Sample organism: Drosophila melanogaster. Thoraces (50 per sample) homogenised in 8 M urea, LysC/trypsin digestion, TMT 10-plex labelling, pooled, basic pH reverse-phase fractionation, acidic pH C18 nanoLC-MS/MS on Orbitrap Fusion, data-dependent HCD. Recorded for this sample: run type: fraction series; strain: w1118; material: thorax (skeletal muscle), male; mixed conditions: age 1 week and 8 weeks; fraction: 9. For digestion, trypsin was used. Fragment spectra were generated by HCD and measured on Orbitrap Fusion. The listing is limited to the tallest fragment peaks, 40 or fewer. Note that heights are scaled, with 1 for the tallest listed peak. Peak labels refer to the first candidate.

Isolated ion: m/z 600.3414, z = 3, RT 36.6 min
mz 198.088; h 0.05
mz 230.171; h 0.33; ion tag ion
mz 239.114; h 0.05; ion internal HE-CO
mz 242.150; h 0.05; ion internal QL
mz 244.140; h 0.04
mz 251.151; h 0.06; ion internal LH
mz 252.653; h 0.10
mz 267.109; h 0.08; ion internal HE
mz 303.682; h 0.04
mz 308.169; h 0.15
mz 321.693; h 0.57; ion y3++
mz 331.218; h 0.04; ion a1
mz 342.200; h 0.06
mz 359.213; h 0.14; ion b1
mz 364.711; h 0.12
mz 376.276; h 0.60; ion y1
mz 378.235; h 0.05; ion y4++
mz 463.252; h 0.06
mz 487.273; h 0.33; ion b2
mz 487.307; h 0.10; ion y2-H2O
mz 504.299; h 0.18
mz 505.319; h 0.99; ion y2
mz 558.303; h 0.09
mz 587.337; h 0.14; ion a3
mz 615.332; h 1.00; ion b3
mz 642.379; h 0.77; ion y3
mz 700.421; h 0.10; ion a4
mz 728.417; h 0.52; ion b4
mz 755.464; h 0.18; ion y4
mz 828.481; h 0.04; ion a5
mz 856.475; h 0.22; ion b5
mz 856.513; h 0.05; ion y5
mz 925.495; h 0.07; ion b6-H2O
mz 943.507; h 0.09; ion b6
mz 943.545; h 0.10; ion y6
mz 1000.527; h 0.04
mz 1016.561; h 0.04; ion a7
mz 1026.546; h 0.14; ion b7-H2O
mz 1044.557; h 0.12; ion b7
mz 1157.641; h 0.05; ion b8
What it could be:
* (tmt)-EQQLQSTLHEK(tmt) [secure]
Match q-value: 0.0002